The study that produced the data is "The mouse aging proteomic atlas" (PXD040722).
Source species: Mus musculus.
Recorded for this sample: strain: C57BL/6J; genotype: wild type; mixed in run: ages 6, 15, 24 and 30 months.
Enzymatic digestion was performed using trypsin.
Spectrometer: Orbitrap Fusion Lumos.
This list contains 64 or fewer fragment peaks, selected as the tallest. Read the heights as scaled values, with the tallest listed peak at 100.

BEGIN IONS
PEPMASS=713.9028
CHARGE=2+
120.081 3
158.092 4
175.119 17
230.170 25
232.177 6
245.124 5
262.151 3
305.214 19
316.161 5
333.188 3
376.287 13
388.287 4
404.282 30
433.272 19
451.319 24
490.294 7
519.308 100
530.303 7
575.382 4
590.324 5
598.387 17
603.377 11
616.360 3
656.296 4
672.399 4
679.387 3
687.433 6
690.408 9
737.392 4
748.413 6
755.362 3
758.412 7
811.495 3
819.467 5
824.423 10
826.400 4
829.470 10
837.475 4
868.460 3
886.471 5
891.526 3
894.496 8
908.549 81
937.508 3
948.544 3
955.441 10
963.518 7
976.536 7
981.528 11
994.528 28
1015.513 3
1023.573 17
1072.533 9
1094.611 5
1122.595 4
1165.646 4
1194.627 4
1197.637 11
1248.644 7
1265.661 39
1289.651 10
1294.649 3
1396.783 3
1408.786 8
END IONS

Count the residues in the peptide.
The peptide is 11 residues long.

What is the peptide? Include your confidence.
(tmtpro)-QGLSFGSLASR
Est. probability: 0.99

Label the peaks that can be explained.
- y1 +R, 175.119
- y2 +S, 262.151
- y3 +A, 333.188
- y6 +GSL, 590.324
- y7 +F, 737.392
- y8 +S, 824.423
- y9 +L, 937.508
- y10 +G, 994.528
- b1 +(tmtpro)-Q, 433.272
- b2 +G, 490.294
- b3 +L, 603.377
- b4 +S, 690.408
- b5 +F, 837.475
- b6 +G, 894.496
- b7 +S, 981.528
- b8 +L, 1094.611
- b9 +A, 1165.646
- y1-17, 158.092
- y2-17, 245.124
- y3-17, 316.161
- b4-18, 672.399
- b5-18, 819.467
- b7-18, 963.518
- a3, 575.382
- immonium F, 120.081
- tag ion, 305.214

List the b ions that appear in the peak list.
b1, b2, b3, b4, b5, b6, b7, b8 and b9.

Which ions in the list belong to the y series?
y1, y2, y3, y6, y7, y8, y9 and y10.

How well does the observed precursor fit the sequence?
Theoretical m/z 713.9023; mass error +0.7 ppm.